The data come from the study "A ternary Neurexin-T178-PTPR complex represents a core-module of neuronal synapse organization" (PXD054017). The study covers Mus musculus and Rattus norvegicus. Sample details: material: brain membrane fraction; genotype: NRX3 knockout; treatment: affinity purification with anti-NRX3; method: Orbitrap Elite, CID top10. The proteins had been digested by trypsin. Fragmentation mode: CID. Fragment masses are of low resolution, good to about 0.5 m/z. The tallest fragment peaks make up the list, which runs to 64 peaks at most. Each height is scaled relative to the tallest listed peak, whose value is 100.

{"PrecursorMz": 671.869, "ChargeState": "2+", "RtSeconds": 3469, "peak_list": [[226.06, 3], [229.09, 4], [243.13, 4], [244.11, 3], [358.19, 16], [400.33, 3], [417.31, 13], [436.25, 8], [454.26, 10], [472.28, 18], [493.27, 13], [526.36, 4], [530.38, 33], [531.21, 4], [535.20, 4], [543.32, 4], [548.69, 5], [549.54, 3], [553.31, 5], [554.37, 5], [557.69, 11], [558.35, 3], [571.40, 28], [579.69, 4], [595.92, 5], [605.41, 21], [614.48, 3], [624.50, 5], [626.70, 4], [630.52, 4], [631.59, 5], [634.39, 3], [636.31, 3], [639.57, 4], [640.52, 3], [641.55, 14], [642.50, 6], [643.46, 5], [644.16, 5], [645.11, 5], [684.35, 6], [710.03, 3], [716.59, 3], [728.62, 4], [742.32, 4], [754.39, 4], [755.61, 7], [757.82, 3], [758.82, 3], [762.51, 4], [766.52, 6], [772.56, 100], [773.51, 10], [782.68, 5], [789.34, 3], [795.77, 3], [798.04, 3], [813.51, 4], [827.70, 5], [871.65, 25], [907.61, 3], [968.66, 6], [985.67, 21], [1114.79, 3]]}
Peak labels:
m/z 229.09: b2+
m/z 358.19: b3+
m/z 400.33: y3-NH3+
m/z 417.31: y3+
m/z 454.26: b4-H2O+
m/z 472.28: b4+
m/z 493.27: y8++
m/z 530.38: y4+
m/z 531.21: y4+ isotope
m/z 543.32: a5+
m/z 553.31: b5-H2O+
m/z 554.37: b5-NH3+
m/z 557.69: y9++
m/z 571.40: b5+
m/z 605.41: y10-H2O++
m/z 684.35: b6+
m/z 772.56: y6+
m/z 773.51: y6+ isotope
m/z 813.51: b7+
m/z 871.65: y7+
m/z 968.66: y8-NH3+
m/z 985.67: y8+
m/z 1114.79: y9+
Rank 1: [Formyl]-SLENVLEINKR, probability 75%; or S[Formyl]LENVLEINKR, probability 15%
Neutral mass: 1341.723 Da